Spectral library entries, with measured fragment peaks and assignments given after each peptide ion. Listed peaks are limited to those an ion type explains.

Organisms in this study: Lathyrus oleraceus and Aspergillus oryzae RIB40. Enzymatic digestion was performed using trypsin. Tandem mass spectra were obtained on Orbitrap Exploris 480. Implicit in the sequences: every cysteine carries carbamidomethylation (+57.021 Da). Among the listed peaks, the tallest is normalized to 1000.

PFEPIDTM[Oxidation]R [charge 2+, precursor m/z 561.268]
120.081 ... 85 = imm. F
175.119 ... 82 = y(1)
217.133 ... 1000 = a(2)
245.128 ... 795 = b(2)
249.124 ... 37 = int(FE-28)
277.117 ... 92 = int(FE)
326.169 ... 16 = int(PID)
342.690 ... 28 = y(6)-64^2+
346.176 ... 53 = a(3)
356.163 ... 25 = b(3)-18
359.203 ... 83 = y(3)-64
374.171 ... 402 = b(3)
374.686 ... 155 = y(6)^2+
423.201 ... 95 = y(3)
474.230 ... 48 = y(4)-64
529.271 ... 56 = prec-64^2+
538.230 ... 81 = y(4)
587.319 ... 36 = y(5)-64
651.313 ... 65 = y(5)
684.369 ... 865 = y(6)-64
699.341 ... 13 = b(6)
748.367 ... 890 = y(6)
813.412 ... 373 = y(7)-64
859.400 ... 73 = y(7)-18
877.409 ... 336 = y(7)
960.478 ... 222 = y(8)-64
1006.469 ... 20 = y(8)-18
1024.481 ... 226 = y(8)
Posterior probability: 99%

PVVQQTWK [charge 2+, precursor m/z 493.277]
129.102 ... 71 = y(1)-18
130.086 ... 62 = y(1)-17
147.113 ... 111 = y(1)
159.092 ... 128 = imm. W
169.134 ... 1000 = a(2)
171.149 ... 13 = int(VV-28)
197.128 ... 470 = b(2)
199.145 ... 11 = int(VV)
228.134 ... 41 = int(VQ)
230.114 ... 23 = int(QT)
257.125 ... 32 = int(QQ)
288.134 ... 20 = int(TW)
296.197 ... 68 = b(3)
316.166 ... 12 = y(2)-17
333.192 ... 101 = y(2)
340.161 ... 16 = int(QQT-18)
356.192 ... 36 = int(VQQ)
358.173 ... 25 = int(QQT)
424.254 ... 30 = b(4)
434.240 ... 113 = y(3)
457.239 ... 52 = int(VQQT)
544.290 ... 41 = y(4)-18
545.272 ... 44 = y(4)-17
552.316 ... 30 = b(5)
562.301 ... 88 = y(4)
635.354 ... 34 = b(6)-18
653.364 ... 38 = b(6)
672.346 ... 57 = y(5)-18
673.334 ... 118 = y(5)-17
690.359 ... 187 = y(5)
771.414 ... 29 = y(6)-18
772.407 ... 34 = y(6)-17
789.427 ... 760 = y(6)
870.476 ... 14 = y(7)-18
888.494 ... 326 = y(7)
Posterior probability: 99%